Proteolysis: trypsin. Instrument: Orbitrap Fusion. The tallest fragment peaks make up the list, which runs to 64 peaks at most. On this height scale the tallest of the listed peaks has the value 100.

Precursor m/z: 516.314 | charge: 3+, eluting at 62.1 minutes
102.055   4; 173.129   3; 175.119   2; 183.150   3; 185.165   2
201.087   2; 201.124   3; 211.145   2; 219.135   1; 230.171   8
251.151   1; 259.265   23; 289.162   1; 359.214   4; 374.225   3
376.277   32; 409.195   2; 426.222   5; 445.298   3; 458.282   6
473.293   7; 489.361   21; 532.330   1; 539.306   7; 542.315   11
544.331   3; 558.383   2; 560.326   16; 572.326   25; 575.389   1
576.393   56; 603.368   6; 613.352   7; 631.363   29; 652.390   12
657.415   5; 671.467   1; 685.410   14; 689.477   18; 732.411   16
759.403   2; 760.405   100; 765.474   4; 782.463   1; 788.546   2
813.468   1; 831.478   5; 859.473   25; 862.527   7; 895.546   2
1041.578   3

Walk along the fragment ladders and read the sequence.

The precursor ion at m/z 516.314 carries charge 3+, so its neutral mass is 1545.920 Da.

y series, C-terminal end first, starting from the mass of water plus a proton (19.018):
y1 175.119: +156.101 = R
y2 289.162: +114.043 = N
y3 426.222: +137.060 = H
y4 539.306: +113.084 = L/I
y5 652.390: +113.084 = L/I
y6 765.474: +113.084 = L/I
y7 862.527: +97.053 = P
MH+ exceeds the last y ion by 684.40, corresponding to a gap of unknown composition

Here is the b series, read from the N-terminus and starting from a proton (1.007):
b1 359.214: +358.207 = E with the terminal +229.16
b2 458.282: +99.068 = V
b3 572.326: +114.044 = N
b4 685.410: +113.084 = L/I
b5 782.463: +97.053 = P
b6 895.546: +113.083 = L/I

The matched peptide is (tmt)-EVNLPIIIHNR, calculated mass 1545.919 Da. The ladders do not distinguish L from I.

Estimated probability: 99%
Ion assignments:
572.33  b3
685.41  b4
652.39  y5
230.17  intact tag
862.53  y7
539.31  y4
458.28  b2
426.22  y3
657.42  a4
765.47  y6
102.06  immonium E
359.21  b1
544.33  a3
409.20  y3-NH3
895.55  b6
175.12  y1
782.46  b5
289.16  y2